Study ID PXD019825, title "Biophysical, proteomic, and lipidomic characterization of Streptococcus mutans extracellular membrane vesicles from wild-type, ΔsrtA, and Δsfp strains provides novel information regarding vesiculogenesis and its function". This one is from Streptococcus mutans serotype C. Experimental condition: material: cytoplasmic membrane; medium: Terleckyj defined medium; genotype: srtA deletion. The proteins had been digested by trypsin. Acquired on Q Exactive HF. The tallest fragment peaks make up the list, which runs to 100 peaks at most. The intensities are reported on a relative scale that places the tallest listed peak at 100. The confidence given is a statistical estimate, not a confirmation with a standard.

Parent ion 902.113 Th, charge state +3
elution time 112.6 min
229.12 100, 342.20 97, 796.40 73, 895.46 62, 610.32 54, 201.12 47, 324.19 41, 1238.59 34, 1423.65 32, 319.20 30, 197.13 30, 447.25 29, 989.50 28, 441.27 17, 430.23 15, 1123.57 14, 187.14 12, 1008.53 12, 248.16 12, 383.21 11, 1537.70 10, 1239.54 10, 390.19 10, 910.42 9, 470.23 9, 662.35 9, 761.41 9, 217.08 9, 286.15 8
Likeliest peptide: EVLVPVWSEQNGQDDIVWYQATK, probability 0.99
Modified residues: none | Elemental formula: C123H182N30O39 | Explained intensity: 86% | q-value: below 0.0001 | Neutral mass: 2703.317 Da | Order taken from the database: E1-V2, P5-Q10, N11-Q13, T22-K23
Annotation: 197.13: internal-VP | 201.12: a2 | 217.08: internal-SE | 229.12: b2 | 248.16: y2 | 286.15: internal-VW | 319.20: y3 | 324.19: b3-H2O | 342.20: b3 | 383.21: internal-PVW | 390.19: y6-NH3++ | 430.23: y4-NH3 | 441.27: b4 | 447.25: y4 | 610.32: y5 | 796.40: y6 | 895.46: y7 | 1008.53: y8 | 1123.57: y9 | 1238.59: y10 | 1537.70: y13